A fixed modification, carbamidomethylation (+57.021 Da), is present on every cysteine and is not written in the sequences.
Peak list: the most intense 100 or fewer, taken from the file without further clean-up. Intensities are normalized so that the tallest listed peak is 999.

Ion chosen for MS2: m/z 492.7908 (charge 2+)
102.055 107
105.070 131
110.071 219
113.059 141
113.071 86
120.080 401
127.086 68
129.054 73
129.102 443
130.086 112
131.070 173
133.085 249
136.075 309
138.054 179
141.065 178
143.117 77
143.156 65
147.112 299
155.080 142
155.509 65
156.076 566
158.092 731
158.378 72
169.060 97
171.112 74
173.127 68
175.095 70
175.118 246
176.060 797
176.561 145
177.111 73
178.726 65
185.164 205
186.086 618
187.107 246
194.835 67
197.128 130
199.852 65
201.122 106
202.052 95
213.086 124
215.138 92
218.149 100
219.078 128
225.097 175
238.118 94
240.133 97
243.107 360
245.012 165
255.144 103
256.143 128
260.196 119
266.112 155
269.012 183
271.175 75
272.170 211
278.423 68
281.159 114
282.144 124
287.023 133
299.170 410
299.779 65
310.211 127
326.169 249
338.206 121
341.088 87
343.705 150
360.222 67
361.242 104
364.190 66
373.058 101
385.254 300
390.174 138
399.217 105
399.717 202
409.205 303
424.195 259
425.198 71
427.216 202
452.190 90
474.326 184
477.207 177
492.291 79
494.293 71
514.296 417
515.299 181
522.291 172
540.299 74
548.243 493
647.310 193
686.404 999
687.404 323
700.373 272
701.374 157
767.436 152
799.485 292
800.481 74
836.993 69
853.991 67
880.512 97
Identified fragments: 147.112 y1 | 260.196 y2 | 361.242 y3 | 474.326 y4 | 686.404 y6 | 343.705 y6^2 | 799.485 y7 | 186.086 b2 | 299.170 b3 | 129.102 y1-18 | 130.086 y1-17 | 169.060 b2-17 | 281.159 b3-18 | 282.144 b3-17 | 158.092 a2 | 271.175 a3 | 326.169 internal LPD | 427.216 internal PDLT | 540.299 internal PDLTI | 687.404 y6 M+1 | 800.481 y7 M+1
Peptide matches:
  NALPDLTIK (confidence 99%)
PTMs: none; Molecular formula: C44H77N11O14; Calculated monoisotopic mass: 983.5651 Da; Error: +1.9 ppm; Share of listed intensity explained: 31%; Cleavages seen: 6 of 8

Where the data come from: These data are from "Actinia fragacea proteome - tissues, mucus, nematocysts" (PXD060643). This one is from Actinia fragacea. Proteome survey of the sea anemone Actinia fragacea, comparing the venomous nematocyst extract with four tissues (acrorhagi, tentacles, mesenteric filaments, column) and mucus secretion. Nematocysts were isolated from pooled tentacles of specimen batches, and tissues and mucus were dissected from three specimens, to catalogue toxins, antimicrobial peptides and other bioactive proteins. Experimental condition: extract: SDT buffer protein extract, trypsin digest. Protease for the digest: trypsin. Analysis was carried out on Q Exactive HF.